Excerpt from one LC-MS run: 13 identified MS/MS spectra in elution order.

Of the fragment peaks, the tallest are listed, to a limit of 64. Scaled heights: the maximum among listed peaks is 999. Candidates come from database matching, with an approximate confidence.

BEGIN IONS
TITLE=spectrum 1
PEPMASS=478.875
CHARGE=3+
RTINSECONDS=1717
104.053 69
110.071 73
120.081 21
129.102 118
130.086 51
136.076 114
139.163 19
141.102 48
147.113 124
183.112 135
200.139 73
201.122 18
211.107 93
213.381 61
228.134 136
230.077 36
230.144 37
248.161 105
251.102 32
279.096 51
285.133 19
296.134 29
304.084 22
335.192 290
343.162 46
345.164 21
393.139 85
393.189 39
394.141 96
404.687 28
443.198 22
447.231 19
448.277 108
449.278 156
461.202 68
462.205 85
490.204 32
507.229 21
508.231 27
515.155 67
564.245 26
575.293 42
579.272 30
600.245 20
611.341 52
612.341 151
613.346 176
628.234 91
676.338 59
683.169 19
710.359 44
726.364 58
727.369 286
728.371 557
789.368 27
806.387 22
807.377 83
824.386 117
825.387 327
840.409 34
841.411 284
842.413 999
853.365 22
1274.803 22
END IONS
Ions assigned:
y1 +K 147.11
y5 575.29
y6 +T 676.34
y7 +M 807.38
b4 515.16
b5 +I 628.23
y1-H2O 129.10
y1-NH3 130.09
y7-H2O 789.37
a5 600.25
imm M 104.05
imm H 110.07
imm F 120.08
Top candidate: HM(+15.99)DDIMTGHFSK 0.90
Residues whose order the peaks leave open: H1-D4, G8-S11

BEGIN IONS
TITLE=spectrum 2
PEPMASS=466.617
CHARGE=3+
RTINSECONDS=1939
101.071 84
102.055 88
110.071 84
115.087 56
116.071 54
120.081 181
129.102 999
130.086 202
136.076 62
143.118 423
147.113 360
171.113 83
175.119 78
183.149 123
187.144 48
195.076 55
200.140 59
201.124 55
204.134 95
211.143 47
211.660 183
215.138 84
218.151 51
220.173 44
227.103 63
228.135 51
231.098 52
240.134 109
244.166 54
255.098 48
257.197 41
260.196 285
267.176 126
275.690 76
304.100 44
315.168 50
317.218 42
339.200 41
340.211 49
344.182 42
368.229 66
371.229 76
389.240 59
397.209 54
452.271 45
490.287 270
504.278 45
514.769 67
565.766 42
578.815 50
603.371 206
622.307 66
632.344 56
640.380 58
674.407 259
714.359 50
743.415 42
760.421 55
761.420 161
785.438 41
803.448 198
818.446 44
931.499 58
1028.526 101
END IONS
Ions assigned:
y1 +K 147.11
y2 +L 260.20
y3 +E 389.24
y4 +T 490.29
y5 +L 603.37
y6 +A 674.41
y7 +E 803.45
b2 +KK 257.20
b2 2+ 129.10
y1-NH3 130.09
y3-H2O 371.23
y7-H2O 785.44
PI-CO internal 183.15
LT-CO internal 187.14
PI internal 211.14
LT internal 215.14
TE internal 231.10
PIQ internal 339.20
LTE internal 344.18
imm Q 101.07
imm E 102.06
Top candidate: KKPIQEALTELK 0.99
Residues whose order the peaks leave open: P3-Q5

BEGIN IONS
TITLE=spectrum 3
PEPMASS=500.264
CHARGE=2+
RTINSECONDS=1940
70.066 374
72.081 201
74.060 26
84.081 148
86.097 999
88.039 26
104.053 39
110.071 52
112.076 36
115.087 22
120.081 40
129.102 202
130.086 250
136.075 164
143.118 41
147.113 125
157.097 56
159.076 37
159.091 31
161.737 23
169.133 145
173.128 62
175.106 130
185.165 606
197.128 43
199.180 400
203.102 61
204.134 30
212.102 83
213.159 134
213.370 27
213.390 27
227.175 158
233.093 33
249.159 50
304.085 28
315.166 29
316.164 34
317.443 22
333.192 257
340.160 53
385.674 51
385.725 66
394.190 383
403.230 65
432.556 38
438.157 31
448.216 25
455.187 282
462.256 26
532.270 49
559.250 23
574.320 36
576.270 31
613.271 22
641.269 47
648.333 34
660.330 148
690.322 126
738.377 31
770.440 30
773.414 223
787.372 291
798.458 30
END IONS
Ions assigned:
y1 +K 147.11
y2 +W 333.19
y3 +D 448.22
y5 +NQ 690.32
y6 +P 787.37
y6 2+ 394.19
b2 +LV 213.16
y1-H2O 129.10
y1-NH3 130.09
y2-NH3 316.16
y4-NH3 559.25
y6-NH3 2+ 385.67
a2 185.17
VP-CO internal 169.13
VP internal 197.13
PN internal 212.10
PNQ internal 340.16
PNQD internal 455.19
PNQDW internal 641.27
imm P 70.07
imm V 72.08
imm K-NH3 84.08
imm L/I 86.10
imm D 88.04
imm W 159.09
Top candidate: LVPNQDWK 0.99
Residues whose order the peaks leave open: L1-V2, N4-Q5

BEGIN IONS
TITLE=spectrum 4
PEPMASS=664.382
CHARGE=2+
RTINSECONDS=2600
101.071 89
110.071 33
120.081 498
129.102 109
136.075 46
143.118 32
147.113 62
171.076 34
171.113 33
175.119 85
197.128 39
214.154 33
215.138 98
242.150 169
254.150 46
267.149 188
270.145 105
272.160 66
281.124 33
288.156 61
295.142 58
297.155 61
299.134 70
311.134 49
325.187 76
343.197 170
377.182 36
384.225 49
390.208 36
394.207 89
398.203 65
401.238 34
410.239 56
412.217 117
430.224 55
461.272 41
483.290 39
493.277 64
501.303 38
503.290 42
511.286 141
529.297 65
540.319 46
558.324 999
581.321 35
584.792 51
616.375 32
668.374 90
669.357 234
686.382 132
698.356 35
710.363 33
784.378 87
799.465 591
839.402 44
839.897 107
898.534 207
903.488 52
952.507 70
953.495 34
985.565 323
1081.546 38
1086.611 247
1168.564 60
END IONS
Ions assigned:
y1 +K 147.11
y5 461.27
y6 +P 558.32
y7 +Q 686.38
y8 +I 799.47
y9 +V 898.53
y10 +S 985.57
y11 +T 1086.61
b3 +AGI 242.15
b4 +T 343.20
b6 +SV 529.30
y1-H2O 129.10
y7-H2O 668.37
y7-NH3 669.36
b4-H2O 325.19
b5-H2O 412.22
b6-H2O 511.29
a2 101.07
a3 214.15
a6 501.30
GI-CO internal 143.12
GI internal 171.11
IT-H2O internal 197.13
IT internal 215.14
GIT-H2O internal 254.15
TSV-H2O internal 270.15
GIT internal 272.16
TSV internal 288.16
PGGS internal 299.13
ITSV internal 401.24
Top candidate: AGITSVIQPGGSIK 0.99
Residues whose order the peaks leave open: A1-I3, G10-I13
Apparently also in the isolation window: FFQGDNLSEGGKEFMKR, 3+, precursor 663.99. Ions: y1 175.12, b2 295.14, y4 581.32, y5 710.36, y8 952.51, y9 1081.55

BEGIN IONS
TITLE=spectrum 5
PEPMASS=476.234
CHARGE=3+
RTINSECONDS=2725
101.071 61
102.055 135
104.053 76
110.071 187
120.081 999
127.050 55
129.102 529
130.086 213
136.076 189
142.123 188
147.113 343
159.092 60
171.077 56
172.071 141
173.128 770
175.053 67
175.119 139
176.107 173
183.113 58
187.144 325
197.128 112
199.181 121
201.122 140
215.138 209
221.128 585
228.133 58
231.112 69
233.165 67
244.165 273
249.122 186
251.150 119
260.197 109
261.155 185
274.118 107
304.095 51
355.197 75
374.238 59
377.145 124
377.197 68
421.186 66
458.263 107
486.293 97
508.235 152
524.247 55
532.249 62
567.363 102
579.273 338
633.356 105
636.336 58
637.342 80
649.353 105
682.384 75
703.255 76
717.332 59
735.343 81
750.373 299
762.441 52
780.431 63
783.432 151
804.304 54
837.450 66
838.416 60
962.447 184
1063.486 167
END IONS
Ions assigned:
y1 +R 175.12
y3 +AM 377.20
y4 +M 508.24
y5 +A 579.27
b2 +HL 251.15
b7 735.34
b7-H2O 717.33
imm M 104.05
imm H 110.07
Top candidate: HLPDGNTLAMAMR 0.90
Residues whose order the peaks leave open: H1-L2, P3-T7, A11-M12

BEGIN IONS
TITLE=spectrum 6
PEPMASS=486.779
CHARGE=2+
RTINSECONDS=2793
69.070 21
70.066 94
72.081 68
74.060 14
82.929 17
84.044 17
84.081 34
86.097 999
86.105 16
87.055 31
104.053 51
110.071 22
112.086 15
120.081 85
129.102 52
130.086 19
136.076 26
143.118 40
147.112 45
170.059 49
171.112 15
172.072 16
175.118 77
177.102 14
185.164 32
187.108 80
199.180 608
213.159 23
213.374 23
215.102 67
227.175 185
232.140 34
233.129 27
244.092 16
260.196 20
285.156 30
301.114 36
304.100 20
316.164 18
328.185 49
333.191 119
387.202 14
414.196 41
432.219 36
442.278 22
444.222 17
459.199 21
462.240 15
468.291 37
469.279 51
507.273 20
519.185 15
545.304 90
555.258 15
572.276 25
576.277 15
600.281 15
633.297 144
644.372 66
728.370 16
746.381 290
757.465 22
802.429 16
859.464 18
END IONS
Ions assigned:
y1 +K 147.11
y2 +W 333.19
y4 +NE 576.28
y5 +G 633.30
y6 +I 746.38
y7 +I 859.46
b2 +LI 227.18
y1-H2O 129.10
y1-NH3 130.09
y2-NH3 316.16
y3-H2O 444.22
y6-H2O 728.37
a2 199.18
IG-CO internal 143.12
IG internal 171.11
GN internal 172.07
NE internal 244.09
IGN internal 285.16
GNE internal 301.11
IGNE internal 414.20
imm E-H2O 84.04
imm K-NH3 84.08
imm L/I 86.10
imm N 87.06
Top candidate: LIIGNEWK 0.99
Residues whose order the peaks leave open: N5-E6

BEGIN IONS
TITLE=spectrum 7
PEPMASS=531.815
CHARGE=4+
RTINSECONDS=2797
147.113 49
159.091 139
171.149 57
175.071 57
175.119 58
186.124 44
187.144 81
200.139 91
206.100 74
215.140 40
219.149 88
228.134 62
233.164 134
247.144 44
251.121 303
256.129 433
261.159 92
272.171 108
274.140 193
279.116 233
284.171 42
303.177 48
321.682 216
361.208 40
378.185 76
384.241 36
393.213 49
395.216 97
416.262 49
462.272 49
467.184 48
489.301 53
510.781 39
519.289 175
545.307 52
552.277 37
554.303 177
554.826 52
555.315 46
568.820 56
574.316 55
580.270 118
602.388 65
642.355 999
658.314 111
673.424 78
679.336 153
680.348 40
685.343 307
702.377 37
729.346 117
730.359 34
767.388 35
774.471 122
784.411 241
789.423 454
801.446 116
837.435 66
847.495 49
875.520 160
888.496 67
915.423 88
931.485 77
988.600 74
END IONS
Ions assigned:
y1 +K 147.11
y3 +VD 361.21
y4 +K 489.30
y5 +L 602.39
y6 +A 673.42
y7 +T 774.47
y8 +T 875.52
y9 +L 988.60
b2 +AK 200.14
b6 3+ 228.13
b8 2+ +LQ 462.27
b9 2+ +N 519.29
b10 2+ +V 568.82
b9-NH3 2+ 510.78
Top candidate: AKKPQELQNVLTTALKVDK 0.90
Residues whose order the peaks leave open: A1-K2, K3-E6, L7-Q8, V17-D18
Apparently also in the isolation window: SSVFPELQR, 2+, precursor 531.78. Ions: b2 175.07, y1 175.12, b3 274.14, y2 303.18, y3 416.26, y4 545.31, y5 642.36, y6 789.42, y7 888.50

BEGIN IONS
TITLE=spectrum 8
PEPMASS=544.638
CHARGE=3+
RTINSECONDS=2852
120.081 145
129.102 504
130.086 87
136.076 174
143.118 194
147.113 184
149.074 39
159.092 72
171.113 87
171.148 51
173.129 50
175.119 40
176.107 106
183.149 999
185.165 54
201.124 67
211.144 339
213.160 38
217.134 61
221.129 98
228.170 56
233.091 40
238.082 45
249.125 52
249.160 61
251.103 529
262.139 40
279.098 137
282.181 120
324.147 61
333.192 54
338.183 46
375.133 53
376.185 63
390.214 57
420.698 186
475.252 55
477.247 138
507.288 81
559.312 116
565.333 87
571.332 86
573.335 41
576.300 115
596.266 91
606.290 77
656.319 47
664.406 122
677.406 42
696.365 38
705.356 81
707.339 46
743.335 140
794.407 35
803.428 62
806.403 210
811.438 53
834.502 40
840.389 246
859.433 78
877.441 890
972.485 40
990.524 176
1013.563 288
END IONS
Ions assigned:
y1 +K 147.11
y5 573.34
y7 +TE 803.43
y9 +PL 1013.56
y9 2+ 507.29
y10 2+ +K 571.33
y12 2+ +IV 677.41
b2 +DY 279.10
y1-H2O 129.10
y1-NH3 130.09
a2 251.10
imm Y 136.08
Top candidate: DYIVKPLTENALQK 0.90
Residues whose order the peaks leave open: D1-Y2, I3-V4, P6-L7, T8-E9, N10-Q13

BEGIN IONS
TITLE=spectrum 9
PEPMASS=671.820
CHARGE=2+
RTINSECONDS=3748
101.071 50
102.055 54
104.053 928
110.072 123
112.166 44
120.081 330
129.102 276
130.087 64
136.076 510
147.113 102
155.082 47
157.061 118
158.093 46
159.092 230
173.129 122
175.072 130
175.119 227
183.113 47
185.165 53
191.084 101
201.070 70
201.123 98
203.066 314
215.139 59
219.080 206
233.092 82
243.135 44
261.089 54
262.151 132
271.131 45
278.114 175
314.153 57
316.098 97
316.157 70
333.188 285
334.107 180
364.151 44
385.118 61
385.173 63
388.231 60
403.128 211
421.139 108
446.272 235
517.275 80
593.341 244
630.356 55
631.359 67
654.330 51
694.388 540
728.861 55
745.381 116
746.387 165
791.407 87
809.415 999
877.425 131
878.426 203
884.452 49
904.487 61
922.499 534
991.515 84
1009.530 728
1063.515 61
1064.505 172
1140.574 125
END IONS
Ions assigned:
y1 +R 175.12
y2 +S 262.15
y3 +A 333.19
y4 +I 446.27
y5 +F 593.34
y6 +T 694.39
y7 +D 809.42
y8 +L 922.50
y9 +S 1009.53
y10 +M 1140.57
b2 +SD 203.07
b3 +M 334.11
b4 +S 421.14
y1-NH3 158.09
y7-H2O 791.41
y8-H2O 904.49
y9-H2O 991.52
b3-H2O 316.10
b4-H2O 403.13
a2 175.07
SL-CO internal 173.13
SL-H2O internal 183.11
MS-CO internal 191.08
MS-H2O internal 201.07
SL internal 201.12
MS internal 219.08
DTF internal 364.15
imm M 104.05
imm F 120.08
Top candidate: SDMSLDTFIASR 0.99
Residues whose order the peaks leave open: S1-D2
Apparently also in the isolation window: YNWMDIEAAAR, 2+, precursor 670.31. Ions: b2 278.11, y4 388.23, y5 517.28, y6 630.36, y7 745.38

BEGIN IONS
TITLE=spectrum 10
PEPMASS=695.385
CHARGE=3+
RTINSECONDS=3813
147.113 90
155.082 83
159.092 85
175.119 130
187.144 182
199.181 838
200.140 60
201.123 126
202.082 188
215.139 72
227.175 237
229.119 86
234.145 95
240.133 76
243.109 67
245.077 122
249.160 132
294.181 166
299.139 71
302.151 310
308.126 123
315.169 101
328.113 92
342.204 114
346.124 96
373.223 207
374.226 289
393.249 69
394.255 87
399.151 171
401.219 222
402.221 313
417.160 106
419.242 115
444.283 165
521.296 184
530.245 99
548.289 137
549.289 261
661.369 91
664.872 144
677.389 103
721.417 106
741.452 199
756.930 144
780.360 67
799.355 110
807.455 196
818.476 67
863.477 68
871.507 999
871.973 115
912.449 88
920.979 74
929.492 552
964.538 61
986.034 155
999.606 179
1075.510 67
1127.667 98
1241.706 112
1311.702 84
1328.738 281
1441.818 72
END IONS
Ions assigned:
y1 +R 175.12
y3 +MI 419.24
y4 +E 548.29
y5 +L 661.37
y7 +PI 871.51
y8 +K 999.61
y9 +Q 1127.67
y10 +N 1241.71
y11 +S 1328.74
y11 2+ 664.87
y12 +L 1441.82
y12 2+ 721.42
y13 2+ +A 756.93
y14 2+ +T 807.46
y15 2+ +E 871.97
y16 2+ +D 929.49
y17 2+ +L 986.03
b2 +IL 227.18
b3 +D 342.20
y3-NH3 402.22
y11-NH3 1311.70
y15-NH3 2+ 863.48
y16-NH3 2+ 920.98
a2 199.18
LS internal 201.12
SN internal 202.08
LD internal 229.12
NQ internal 243.11
DE internal 245.08
LSN internal 315.17
DET-H2O internal 328.11
DET internal 346.12
DETA internal 417.16
Top candidate: ILDETALSNQKPILEMIR 0.99
Residues whose order the peaks leave open: P12-I13, M16-I17

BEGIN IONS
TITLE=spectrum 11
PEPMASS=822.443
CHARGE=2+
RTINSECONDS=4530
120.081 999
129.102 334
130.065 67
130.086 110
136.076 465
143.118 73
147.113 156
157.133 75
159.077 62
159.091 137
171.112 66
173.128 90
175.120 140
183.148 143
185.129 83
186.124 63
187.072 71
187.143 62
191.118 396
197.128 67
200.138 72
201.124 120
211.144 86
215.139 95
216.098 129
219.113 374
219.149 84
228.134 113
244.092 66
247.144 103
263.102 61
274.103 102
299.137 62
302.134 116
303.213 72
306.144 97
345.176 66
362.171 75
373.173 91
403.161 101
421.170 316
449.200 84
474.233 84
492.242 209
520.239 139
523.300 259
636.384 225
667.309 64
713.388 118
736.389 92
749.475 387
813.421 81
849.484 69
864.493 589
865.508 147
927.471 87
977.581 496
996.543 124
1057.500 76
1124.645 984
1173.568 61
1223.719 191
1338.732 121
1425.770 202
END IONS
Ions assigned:
y1 +K 147.11
y2 +R 303.21
y4 +GY 523.30
y5 +L 636.38
y6 +L 749.48
y7 +D 864.49
y8 +I 977.58
y9 +F 1124.65
y10 +V 1223.72
y11 +D 1338.73
y12 +S 1425.77
y12 2+ 713.39
b2 +FA 219.11
b3 +S 306.14
b4 +D 421.17
b5 +V 520.24
b6 +F 667.31
y1-H2O 129.10
y1-NH3 130.09
b4-H2O 403.16
a2 191.12
a5 492.24
LG-CO internal 143.12
AS internal 159.08
LG internal 171.11
VF-CO internal 219.15
VF internal 247.14
ASD internal 274.10
SDV internal 302.13
DVF internal 362.17
ASDV internal 373.17
SDVF internal 449.20
imm F 120.08
imm Y 136.08
Top candidate: FASDVFIDLLGYRK 0.99
Residues whose order the peaks leave open: F1-A2, G11-Y12

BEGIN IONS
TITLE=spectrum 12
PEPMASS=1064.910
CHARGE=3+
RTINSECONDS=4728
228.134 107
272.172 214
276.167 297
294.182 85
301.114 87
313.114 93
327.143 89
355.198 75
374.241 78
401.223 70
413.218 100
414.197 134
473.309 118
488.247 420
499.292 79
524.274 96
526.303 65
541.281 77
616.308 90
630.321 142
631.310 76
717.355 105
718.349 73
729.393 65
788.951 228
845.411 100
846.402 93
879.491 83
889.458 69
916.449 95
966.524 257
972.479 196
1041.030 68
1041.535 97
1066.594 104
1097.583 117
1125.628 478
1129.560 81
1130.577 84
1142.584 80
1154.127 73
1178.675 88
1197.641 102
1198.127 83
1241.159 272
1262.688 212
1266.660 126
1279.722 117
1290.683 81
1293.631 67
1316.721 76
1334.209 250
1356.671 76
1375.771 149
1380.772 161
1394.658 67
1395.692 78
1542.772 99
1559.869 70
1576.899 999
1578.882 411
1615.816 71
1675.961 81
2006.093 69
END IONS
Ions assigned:
y3 +QVK 374.24
y4 +V 473.31
y10 1125.63
y11 +H 1262.69
y12 +L 1375.77
y18 2+ 1041.03
y19 2+ +L 1097.58
y20 2+ +L 1154.13
y21 2+ +S 1197.64
y22 2+ +S 1241.16
y23 2+ +V 1290.68
y24 2+ +S 1334.21
b4 413.22
b5 +I 526.30
y18 2+ iso1 1041.54
Top candidate: IGQNISVSSLLNDDFTILHPDNQVVVQVK 0.90
Residues whose order the peaks leave open: I1-N4, N12-I17, P20-V25, Q27-K29

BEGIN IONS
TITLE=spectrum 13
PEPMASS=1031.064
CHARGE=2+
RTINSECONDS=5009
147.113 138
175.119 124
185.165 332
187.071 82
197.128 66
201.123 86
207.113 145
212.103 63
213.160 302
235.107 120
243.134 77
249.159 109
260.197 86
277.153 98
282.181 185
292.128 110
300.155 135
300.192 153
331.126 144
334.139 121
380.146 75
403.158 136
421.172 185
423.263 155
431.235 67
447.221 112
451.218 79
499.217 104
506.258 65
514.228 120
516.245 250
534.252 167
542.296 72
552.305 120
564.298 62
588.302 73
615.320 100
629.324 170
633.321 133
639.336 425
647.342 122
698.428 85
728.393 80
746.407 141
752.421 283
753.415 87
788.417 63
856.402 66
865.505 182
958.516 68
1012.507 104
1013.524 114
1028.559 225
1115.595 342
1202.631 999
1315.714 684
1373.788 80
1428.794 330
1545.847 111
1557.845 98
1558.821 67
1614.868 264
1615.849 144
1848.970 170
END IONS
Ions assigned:
y1 +K 147.11
y2 +L 260.20
y3 +Y 423.26
y4 +E 552.31
y5 +S 639.34
y6 +I 752.42
y7 +I 865.51
y8 +Y 1028.56
y9 +S 1115.60
y10 +S 1202.63
y11 +L 1315.71
y12 +L 1428.79
y13 +E 1557.85
y14 +G 1614.87
y16 +SF 1848.97
b2 +IV 213.16
b3 +S 300.19
b6 +FGE 633.32
b7 +L 746.41
b3-H2O 282.18
b6-H2O 615.32
b7-H2O 728.39
a2 185.17
GE internal 187.07
LS internal 201.12
SF-CO internal 207.11
SF internal 235.11
EL internal 243.13
YI-CO internal 249.16
YI internal 277.15
SFG internal 292.13
GEL internal 300.16
FGE internal 334.14
SEY internal 380.15
SFGE internal 421.17
FGEL internal 447.22
LSSY internal 451.22
Top candidate: IVSFGELLSSYIISEYLK 0.99
Residues whose order the peaks leave open: I1-V2

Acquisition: The origin of the sample is Maribacter sp. MAR_2009_72. Enzyme: trypsin. The instrument in this experiment was Q Exactive HF; ions were fragmented by HCD.